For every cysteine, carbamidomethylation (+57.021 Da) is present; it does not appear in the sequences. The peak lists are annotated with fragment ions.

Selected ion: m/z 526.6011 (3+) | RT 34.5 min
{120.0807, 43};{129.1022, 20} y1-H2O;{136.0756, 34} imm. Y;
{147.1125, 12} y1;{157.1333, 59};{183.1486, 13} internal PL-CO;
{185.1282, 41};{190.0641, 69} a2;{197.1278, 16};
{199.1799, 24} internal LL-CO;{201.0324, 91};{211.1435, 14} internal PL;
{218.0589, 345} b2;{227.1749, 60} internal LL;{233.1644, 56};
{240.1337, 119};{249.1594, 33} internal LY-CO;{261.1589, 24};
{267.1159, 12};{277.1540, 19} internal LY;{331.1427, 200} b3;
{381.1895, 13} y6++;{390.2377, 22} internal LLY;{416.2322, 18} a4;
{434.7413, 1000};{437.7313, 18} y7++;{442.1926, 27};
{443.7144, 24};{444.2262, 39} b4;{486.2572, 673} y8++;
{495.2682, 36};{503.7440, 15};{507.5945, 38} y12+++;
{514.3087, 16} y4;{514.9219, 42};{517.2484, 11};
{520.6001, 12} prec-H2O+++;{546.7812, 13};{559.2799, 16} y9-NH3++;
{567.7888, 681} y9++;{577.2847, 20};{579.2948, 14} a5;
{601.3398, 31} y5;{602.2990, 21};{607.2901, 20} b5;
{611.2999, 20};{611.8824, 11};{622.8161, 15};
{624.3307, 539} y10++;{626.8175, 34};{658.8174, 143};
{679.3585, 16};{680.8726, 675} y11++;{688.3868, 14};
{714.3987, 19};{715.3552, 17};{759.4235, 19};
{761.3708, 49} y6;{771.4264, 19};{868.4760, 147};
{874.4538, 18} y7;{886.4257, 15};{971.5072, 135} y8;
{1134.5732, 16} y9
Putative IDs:
1. GCLLYPLCSPRNK, 99%
Modifications: only the fixed ones; Chemical formula: C68H112N20O19S2; Precursor mass error: -2.5 ppm; Bond coverage: 10 of 12; Precursor neutral mass: 1576.781 Da; Order taken from the database: P10-N12

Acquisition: Conditions of this sample: run type: standard. Dissociation method: HCD. The peptides are synthetic standards.